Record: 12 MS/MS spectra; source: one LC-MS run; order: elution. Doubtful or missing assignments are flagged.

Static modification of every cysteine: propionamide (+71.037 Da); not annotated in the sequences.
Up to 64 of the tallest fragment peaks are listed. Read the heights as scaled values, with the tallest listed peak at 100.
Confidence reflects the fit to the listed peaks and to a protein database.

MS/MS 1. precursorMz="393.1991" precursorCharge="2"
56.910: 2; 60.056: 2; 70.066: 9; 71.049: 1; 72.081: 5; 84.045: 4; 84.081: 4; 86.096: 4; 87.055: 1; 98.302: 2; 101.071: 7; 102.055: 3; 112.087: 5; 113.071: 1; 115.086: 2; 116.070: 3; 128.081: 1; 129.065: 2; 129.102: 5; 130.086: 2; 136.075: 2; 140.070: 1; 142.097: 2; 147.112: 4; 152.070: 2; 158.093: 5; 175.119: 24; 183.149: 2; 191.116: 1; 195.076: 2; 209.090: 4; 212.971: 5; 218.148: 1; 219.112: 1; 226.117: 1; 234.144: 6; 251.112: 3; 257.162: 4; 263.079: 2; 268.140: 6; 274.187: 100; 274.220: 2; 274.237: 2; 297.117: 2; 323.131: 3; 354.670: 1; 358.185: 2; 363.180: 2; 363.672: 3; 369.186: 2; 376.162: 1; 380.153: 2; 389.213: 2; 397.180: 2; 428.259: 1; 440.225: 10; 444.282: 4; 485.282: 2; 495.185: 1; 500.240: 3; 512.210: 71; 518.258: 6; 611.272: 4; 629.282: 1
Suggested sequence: TGSHEVR
Confidence in the match: 0.35
Neutral mass: 784.384 Da
Matched peaks: [(175.119, "y1+"), (274.187, "y2+"), (512.210, "b5+"), (611.272, "b6+"), (158.093, "y1-NH3+"), (257.162, "y2-NH3+"), (72.081, "imm. V"), (84.045, "imm. E-H2O"), (102.055, "imm. E"), (112.087, "imm. R-NH3")]

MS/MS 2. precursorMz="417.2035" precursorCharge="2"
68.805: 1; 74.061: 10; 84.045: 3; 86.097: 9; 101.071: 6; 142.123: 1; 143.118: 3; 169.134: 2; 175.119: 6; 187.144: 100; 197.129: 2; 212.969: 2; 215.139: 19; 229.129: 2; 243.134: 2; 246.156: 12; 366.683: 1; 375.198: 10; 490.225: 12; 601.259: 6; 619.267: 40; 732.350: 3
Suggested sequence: TLEDEAR
Confidence in the match: 0.99
Mods: none; Cleavages seen: 6 of 6; Neutral mass: 832.392 Da
Matched peaks: [(175.119, "y1+"), (246.156, "y2+"), (375.198, "y3+"), (490.225, "y4+"), (619.267, "y5+"), (732.350, "y6+"), (366.683, "y6++"), (215.139, "b2+"), (229.129, "y2-NH3+"), (601.259, "y5-H2O+"), (197.129, "b2-H2O+"), (74.061, "a1+"), (187.144, "a2+"), (243.134, "internal LE"), (84.045, "imm. E-H2O"), (86.097, "imm. L/I")]

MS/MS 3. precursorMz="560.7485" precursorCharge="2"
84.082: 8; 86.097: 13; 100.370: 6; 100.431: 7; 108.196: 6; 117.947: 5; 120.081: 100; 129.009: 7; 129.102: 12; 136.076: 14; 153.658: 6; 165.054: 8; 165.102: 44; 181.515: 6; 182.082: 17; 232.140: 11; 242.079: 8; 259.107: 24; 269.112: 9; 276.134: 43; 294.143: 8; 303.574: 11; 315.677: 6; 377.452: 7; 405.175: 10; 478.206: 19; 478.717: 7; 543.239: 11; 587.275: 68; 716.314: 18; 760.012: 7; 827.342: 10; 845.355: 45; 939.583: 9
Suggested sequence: FQEEPEEGR
Confidence in the match: 0.99
Mods: none; Cleavages seen: 4 of 8; Neutral mass: 1119.482 Da
Matched peaks: [(232.140, "y2+"), (587.275, "y5+"), (294.143, "y5++"), (716.314, "y6+"), (845.355, "y7+"), (276.134, "b2+"), (405.175, "b3+"), (827.342, "y7-H2O+"), (478.206, "y8-H2O++"), (259.107, "b2-NH3+"), (120.081, "imm. F")]

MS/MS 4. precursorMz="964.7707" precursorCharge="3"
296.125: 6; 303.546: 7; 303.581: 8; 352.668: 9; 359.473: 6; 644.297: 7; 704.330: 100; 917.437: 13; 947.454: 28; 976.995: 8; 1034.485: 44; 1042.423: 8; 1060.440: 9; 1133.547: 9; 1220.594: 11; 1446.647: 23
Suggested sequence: EDKSPSEESAPTTSPESVSGSVPSSGSGGR
Confidence in the match: 0.90
Mods: none; Cleavages seen: 8 of 29; Neutral mass: 2891.290 Da
Matched peaks: [(704.330, "y8+"), (352.668, "y8++"), (947.454, "y11+"), (1034.485, "y12+"), (1133.547, "y13+"), (1220.594, "y14+"), (644.297, "b6+"), (1060.440, "b10+"), (1446.647, "b14+"), (1042.423, "b10-H2O+")]

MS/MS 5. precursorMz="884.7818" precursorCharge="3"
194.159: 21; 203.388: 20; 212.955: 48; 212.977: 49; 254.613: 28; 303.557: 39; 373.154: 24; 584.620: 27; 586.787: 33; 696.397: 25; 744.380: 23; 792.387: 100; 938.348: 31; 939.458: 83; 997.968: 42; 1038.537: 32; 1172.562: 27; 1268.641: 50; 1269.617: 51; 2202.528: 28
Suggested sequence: KLTAQEACAQGLVTEVFPDGTFQK
Confidence in the match: 0.60
Neutral mass: 2651.324 Da
Matched peaks: [(792.387, "y7+"), (939.458, "y8+"), (1038.537, "y9+"), (1268.641, "y11+"), (1172.562, "b11+"), (586.787, "b11++")]

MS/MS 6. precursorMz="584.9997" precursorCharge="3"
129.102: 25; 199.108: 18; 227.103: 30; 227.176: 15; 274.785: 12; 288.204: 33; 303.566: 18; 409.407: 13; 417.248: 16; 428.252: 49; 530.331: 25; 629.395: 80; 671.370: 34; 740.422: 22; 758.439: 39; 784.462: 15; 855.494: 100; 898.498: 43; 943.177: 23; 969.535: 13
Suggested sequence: TKLEQALNPEVLELR
Confidence in the match: 0.98
Mods: none; Cleavages seen: 8 of 14; Neutral mass: 1751.977 Da
Matched peaks: [(288.204, "y2+"), (417.248, "y3+"), (530.331, "y4+"), (629.395, "y5+"), (758.439, "y6+"), (855.494, "y7+"), (428.252, "y7++"), (969.535, "y8+"), (671.370, "b6+"), (784.462, "b7+"), (898.498, "b8+"), (740.422, "y6-H2O+"), (199.108, "internal PE-CO"), (227.103, "internal PE")]

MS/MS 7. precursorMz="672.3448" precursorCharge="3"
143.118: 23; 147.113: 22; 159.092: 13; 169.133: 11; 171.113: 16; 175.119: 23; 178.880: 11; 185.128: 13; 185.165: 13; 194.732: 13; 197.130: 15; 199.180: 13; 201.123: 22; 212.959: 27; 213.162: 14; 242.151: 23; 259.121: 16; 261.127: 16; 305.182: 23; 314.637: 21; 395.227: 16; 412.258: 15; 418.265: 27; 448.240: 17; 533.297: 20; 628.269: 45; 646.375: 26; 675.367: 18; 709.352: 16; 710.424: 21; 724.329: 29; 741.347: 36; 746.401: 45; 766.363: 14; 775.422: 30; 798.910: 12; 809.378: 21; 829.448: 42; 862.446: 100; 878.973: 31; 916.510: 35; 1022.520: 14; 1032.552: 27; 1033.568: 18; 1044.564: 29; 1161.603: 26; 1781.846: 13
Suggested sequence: QDQQQLLEGISELDIGTK
Confidence in the match: 0.99
Mods: none; Cleavages seen: 11 of 17; Neutral mass: 2014.013 Da
Matched peaks: [(147.113, "y1+"), (305.182, "y3+"), (418.265, "y4+"), (533.297, "y5+"), (646.375, "y6+"), (775.422, "y7+"), (862.446, "y8+"), (1032.552, "y10+"), (1161.603, "y11+"), (628.269, "b5+"), (741.347, "b6+"), (201.123, "y4-NH3++"), (724.329, "b6-NH3+")]

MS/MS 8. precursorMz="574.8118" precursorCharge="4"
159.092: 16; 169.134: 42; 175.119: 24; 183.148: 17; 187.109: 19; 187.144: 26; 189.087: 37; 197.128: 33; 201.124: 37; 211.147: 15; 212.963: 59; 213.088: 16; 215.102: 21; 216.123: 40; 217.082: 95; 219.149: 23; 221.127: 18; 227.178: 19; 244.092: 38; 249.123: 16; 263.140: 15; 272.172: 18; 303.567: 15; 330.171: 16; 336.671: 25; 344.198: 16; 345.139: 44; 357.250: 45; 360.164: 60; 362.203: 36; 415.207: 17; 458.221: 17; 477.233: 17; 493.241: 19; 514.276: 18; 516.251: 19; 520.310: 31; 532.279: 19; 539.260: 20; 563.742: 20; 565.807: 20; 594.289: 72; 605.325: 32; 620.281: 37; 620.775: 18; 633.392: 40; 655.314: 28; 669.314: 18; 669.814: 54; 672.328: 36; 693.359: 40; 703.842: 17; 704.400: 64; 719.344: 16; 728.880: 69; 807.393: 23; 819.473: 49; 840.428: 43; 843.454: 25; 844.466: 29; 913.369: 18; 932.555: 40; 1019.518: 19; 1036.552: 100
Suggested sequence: VKDVYVVTDQIPVFVTMSQK
Confidence in the match: 0.90
Mods: none; Cleavages seen: 8 of 19; Neutral mass: 2295.218 Da
Matched peaks: [(362.203, "y3+"), (493.241, "y4+"), (594.289, "y5+"), (693.359, "y6+"), (840.428, "y7+"), (1036.552, "y9+"), (605.325, "b5+"), (704.400, "b6+"), (344.198, "y3-H2O+"), (1019.518, "y9-NH3+"), (211.147, "b2-NH3+"), (843.454, "b15-NH3++"), (345.139, "internal TDQ"), (458.221, "internal TDQI"), (477.233, "internal DVYV")]

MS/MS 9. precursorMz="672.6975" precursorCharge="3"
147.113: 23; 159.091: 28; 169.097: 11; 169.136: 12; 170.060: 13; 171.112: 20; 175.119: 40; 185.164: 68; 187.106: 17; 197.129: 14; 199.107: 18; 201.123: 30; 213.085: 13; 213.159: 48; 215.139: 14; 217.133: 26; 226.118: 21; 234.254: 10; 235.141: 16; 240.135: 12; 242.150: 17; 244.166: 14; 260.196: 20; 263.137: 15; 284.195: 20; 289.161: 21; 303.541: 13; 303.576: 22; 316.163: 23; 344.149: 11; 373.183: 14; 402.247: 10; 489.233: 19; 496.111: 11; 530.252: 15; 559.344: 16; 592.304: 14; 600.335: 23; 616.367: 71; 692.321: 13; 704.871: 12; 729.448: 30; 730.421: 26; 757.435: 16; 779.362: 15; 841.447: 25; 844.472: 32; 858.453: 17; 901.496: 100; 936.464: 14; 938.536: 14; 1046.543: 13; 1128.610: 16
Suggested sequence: VLAGPFATMNLGDLGAEVIK
Confidence in the match: 0.99
Mods: none; Cleavages seen: 10 of 19; Neutral mass: 2015.071 Da
Matched peaks: [(147.113, "y1+"), (260.196, "y2+"), (559.344, "y5+"), (616.367, "y6+"), (729.448, "y7+"), (844.472, "y8+"), (901.496, "y9+"), (1128.610, "y11+"), (213.159, "b2+"), (284.195, "b3+"), (185.164, "a2+"), (171.112, "internal LG"), (226.118, "internal AGP"), (242.150, "internal LAG"), (316.163, "internal PFA"), (373.183, "internal AGPF")]

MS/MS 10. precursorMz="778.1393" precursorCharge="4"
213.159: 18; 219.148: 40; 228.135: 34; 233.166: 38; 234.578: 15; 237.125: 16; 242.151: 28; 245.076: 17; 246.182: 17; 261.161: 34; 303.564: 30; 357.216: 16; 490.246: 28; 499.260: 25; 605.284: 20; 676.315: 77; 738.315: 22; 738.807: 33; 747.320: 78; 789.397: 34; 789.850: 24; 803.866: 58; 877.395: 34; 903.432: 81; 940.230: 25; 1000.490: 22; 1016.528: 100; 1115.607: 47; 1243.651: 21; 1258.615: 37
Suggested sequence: INEM(+15.99)APHQPDSQEIFLQVLNLADDEVK
Confidence in the match: 0.90
Mods: oxidation on M4; Cleavages seen: 13 of 26; Neutral mass: 3108.528 Da
Matched peaks: [(246.182, "y2+"), (490.246, "y4+"), (605.284, "y5+"), (676.315, "y6+"), (789.397, "y7+"), (903.432, "y8+"), (1016.528, "y9+"), (1115.607, "y10+"), (1243.651, "y11+"), (228.135, "b2+"), (747.320, "b13++"), (803.866, "b14++"), (877.395, "b15++"), (357.216, "y3-H2O+"), (738.315, "b13-H2O++"), (738.807, "b13-NH3++"), (213.159, "internal VL"), (233.166, "internal IF-CO"), (242.151, "internal LQ"), (245.076, "internal DE"), (261.161, "internal IF")]

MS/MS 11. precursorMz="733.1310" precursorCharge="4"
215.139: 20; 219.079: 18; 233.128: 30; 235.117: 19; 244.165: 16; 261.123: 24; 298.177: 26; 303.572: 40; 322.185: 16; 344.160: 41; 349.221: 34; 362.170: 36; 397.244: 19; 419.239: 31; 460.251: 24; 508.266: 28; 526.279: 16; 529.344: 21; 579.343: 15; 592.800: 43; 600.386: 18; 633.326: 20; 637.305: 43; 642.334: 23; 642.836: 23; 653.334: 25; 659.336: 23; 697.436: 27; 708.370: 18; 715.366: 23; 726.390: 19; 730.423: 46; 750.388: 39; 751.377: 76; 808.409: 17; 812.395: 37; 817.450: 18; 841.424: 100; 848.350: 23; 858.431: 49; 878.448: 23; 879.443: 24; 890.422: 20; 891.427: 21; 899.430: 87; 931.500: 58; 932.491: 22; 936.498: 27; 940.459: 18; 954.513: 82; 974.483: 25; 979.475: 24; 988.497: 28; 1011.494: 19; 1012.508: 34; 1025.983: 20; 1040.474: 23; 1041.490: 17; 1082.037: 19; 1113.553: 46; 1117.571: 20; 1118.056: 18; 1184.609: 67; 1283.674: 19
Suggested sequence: TPVVSLEDLPYTISMVATISSQHGIDR
Confidence in the match: 0.99
Mods: none; Cleavages seen: 14 of 26; Neutral mass: 2928.495 Da
Matched peaks: [(460.251, "y4+"), (812.395, "y7+"), (899.430, "y8+"), (1012.508, "y9+"), (1113.553, "y10+"), (1184.609, "y11+"), (592.800, "y11++"), (1283.674, "y12+"), (642.334, "y12++"), (751.377, "y14++"), (858.431, "y16++"), (988.497, "y18++"), (659.336, "y18+++"), (298.177, "b3+"), (397.244, "b4+"), (726.390, "b7+"), (841.424, "b8+"), (954.513, "b9+"), (633.326, "y12-H2O++"), (979.475, "y18-H2O++"), (579.343, "b6-H2O+"), (936.498, "b9-H2O+"), (215.139, "internal TI"), (219.079, "internal SM"), (233.128, "internal PY-CO"), (261.123, "internal PY"), (344.160, "internal PYT-H2O"), (362.170, "internal PYT"), (642.836, "y12++ iso1")]

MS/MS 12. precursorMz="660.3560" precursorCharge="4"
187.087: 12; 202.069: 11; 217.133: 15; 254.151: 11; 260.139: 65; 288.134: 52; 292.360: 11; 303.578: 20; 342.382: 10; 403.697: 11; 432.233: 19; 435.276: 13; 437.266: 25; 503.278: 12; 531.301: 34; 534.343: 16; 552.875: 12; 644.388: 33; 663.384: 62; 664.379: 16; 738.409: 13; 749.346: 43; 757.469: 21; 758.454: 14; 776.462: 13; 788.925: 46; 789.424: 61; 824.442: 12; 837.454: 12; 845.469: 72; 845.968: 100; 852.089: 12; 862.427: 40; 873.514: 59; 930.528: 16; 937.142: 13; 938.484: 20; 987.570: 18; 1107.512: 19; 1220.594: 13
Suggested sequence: KNYVEDIPFLSPTFNPLEVFIR
Confidence in the match: 0.90
Mods: none; Cleavages seen: 8 of 21; Neutral mass: 2637.395 Da
Matched peaks: [(435.276, "y3+"), (534.343, "y4+"), (663.384, "y5+"), (776.462, "y6+"), (873.514, "y7+"), (437.266, "y7++"), (987.570, "y8+"), (749.346, "b6+"), (862.427, "b7+"), (758.454, "y6-H2O+")]

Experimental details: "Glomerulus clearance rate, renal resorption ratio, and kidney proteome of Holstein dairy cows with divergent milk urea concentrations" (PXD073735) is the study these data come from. The biological material was derived from Bos taurus. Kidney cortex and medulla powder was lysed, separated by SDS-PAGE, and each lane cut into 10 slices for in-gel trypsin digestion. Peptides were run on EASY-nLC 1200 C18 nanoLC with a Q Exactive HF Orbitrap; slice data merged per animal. Sample details: strain: German Holstein; material: kidney cortex and medulla; medium: total mixed ration, 15% crude protein. Cleaved with trypsin. For these measurements the instrument was Q Exactive HF.